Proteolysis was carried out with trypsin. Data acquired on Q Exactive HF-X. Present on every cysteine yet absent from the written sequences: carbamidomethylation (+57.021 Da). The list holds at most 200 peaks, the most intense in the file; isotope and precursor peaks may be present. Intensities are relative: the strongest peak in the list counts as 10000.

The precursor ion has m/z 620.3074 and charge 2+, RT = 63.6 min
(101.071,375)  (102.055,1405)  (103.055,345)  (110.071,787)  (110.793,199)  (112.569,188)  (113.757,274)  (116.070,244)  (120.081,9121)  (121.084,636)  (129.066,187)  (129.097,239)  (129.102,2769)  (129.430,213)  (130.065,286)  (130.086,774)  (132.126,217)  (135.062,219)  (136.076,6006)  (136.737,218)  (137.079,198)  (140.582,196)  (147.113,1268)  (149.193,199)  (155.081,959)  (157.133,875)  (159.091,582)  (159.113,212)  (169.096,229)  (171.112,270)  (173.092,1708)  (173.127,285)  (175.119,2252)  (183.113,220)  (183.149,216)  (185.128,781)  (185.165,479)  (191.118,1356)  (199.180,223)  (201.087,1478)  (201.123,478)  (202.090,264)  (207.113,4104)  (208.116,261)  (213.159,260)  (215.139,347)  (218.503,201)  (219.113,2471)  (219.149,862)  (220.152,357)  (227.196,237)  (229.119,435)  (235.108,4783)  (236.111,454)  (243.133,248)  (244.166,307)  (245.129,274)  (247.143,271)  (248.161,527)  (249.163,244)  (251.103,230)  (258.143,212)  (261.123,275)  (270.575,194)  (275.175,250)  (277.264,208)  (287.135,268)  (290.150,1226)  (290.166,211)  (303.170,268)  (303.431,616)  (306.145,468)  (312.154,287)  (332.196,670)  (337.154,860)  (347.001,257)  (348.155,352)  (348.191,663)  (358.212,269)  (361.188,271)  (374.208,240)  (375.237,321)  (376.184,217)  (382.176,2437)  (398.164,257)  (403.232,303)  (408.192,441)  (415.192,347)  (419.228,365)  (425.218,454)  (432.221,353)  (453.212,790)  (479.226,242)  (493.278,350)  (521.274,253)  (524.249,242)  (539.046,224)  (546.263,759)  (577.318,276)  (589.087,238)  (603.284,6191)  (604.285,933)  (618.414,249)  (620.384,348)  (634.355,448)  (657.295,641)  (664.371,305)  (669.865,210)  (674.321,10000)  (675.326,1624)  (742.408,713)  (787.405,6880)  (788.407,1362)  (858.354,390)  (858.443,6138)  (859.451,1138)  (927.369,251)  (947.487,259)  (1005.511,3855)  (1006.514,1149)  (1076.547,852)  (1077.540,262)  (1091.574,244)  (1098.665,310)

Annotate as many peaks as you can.
175.119 is y1 +R, 432.221 is y3 +QE, 546.263 is y4 +N, 603.284 is y5 +G, 674.321 is y6 +A, 787.405 is y7 +L, 858.443 is y8 +A, 1005.511 is y9 +F, 1076.547 is y10 +A, 235.108 is b2 +YA, 382.176 is b3 +F, 453.212 is b4 +A, 287.135 is y2-NH3, 415.192 is y3-NH3, 657.295 is y6-NH3, 207.113 is a2, 425.218 is a4, 129.066 is internal-AG, 157.133 is internal-AL-CO, 185.128 is internal-AL, 191.118 is internal-AF-CO, 219.113 is internal-AF, 290.150 is internal-AFA, 332.196 is internal-FAL, 403.232 is internal-AFAL, 101.071 is imm Q, 102.055 is imm E, 120.081 is imm F, 136.076 is imm Y, 121.084 is imm F+i, 137.079 is imm Y+i, 208.116 is a2+i, 236.111 is b2+i, 604.285 is y5+i, 675.326 is y6+i, 788.407 is y7+i, 859.451 is y8+i, 1006.514 is y9+i

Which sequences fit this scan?
YAFALAGNQER
Assignment confidence: very high
Also possible: -

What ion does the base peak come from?
The peak at m/z 674.321 is the ion y6, which here means the last 6 residues (AGNQER), charge 1+.

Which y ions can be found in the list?
y1, y3, y4, y5, y6, y7, y8, y9 and y10.

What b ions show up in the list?
b2, b3 and b4.